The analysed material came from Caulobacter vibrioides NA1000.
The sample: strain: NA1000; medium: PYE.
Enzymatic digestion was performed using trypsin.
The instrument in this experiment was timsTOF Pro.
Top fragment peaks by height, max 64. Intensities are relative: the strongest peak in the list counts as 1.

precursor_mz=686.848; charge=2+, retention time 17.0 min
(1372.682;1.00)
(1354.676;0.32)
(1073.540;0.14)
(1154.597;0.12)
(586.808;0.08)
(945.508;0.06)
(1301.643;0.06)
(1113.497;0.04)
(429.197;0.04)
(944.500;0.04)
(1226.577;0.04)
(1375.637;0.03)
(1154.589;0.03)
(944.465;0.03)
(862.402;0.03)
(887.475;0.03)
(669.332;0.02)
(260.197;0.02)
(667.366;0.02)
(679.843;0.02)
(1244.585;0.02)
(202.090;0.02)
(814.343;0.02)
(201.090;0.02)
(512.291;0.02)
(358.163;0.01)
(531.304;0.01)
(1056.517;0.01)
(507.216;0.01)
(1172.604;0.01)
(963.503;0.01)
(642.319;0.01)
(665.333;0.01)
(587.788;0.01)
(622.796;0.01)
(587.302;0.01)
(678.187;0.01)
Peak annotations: 260.197 -> y(2), 887.475 -> y(8), 944.500 -> y(9), 1073.540 -> y(10), 1172.604 -> y(11), 586.808 -> y(11)++, 1301.643 -> y(12), 201.090 -> b(2), 429.197 -> b(4), 862.402 -> b(8), 1113.497 -> b(11), 1226.577 -> b(12), 1056.517 -> y(10)-NH3, 1154.597 -> y(11)-H2O, 642.319 -> y(12)-H2O++, 1372.682 -> precursor, 358.163 -> internal EVE
Ranked matches:
  AEVEGGYRPGD[Dehydrated]LK (confidence 85%)
  something unlisted (confidence 15%)
Chemical formula: C60H93N17O20
Share of listed intensity explained: 70%
Cleavages seen: 8 of 12
Protein: Outer membrane protein (CCNA_03609, A0A0H3CCM9)
Measured neutral mass: 1371.681 Da
Order not fixed by the main ion series: G6-R8, P9-D11